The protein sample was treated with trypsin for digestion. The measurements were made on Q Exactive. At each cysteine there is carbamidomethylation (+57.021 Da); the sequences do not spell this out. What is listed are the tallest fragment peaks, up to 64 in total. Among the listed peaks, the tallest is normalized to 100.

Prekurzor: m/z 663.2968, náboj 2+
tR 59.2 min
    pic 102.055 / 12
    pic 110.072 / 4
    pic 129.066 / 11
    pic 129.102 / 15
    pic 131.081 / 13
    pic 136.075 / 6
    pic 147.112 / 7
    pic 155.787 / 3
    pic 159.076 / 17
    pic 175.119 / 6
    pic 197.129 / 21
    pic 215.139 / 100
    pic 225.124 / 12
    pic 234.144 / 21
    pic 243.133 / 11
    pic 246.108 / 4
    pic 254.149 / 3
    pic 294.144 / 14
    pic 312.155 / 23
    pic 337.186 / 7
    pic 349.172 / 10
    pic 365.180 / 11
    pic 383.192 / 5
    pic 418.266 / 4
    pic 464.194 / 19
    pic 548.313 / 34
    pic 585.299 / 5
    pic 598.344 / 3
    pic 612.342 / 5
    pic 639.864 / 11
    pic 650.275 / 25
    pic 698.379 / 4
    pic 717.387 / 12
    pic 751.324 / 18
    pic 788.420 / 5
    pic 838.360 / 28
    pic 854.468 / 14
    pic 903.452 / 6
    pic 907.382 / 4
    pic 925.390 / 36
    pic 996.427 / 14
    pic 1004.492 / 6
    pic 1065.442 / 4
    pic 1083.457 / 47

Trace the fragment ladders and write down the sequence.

With m/z 663.2968 and charge 2+, the precursor has a neutral mass of 1324.579 Da.

The y ladder begins at 19.018 (water plus a proton) and is read from the C-terminus:
y1 147.112: +128.094 = K
y2 234.144: +87.032 = S
y3 349.172: +115.028 = D
y4 464.194: +115.022 = D
y5 650.275: +186.081 = W
y6 751.324: +101.049 = T
y7 838.360: +87.036 = S
y8 925.390: +87.030 = S
y9 996.427: +71.037 = A
y10 1083.457: +87.030 = S
From the end of the y ladder to the whole peptide (MH+): 242.13 = a gap consistent with E + L/I, or K + N

Together the steps give [gap 242.13]SASSTWDDSK, with each open stretch written as its mass.

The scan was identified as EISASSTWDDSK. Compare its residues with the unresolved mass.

242.13 Da is EI, whose residues add up to 242.127.
Whole peptide: calculated 1324.578 Da, measured 1324.579.

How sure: 99%
Annotated peaks:
- a1, 102.055
- y1-H2O, 129.102
- internal SA-CO, 131.081
- y1, 147.112
- internal SA, 159.076
- a2, 215.139
- b2-H2O, 225.124
- y2, 234.144
- b2, 243.133
- internal SAS, 246.108
- b3-H2O, 312.155
- y3, 349.172
- b4-H2O, 383.192
- y4, 464.194
- y5, 650.275
- y6, 751.324
- y7, 838.360
- y8-H2O, 907.382
- y8, 925.390
- y9, 996.427
- y10-H2O, 1065.442
- y10, 1083.457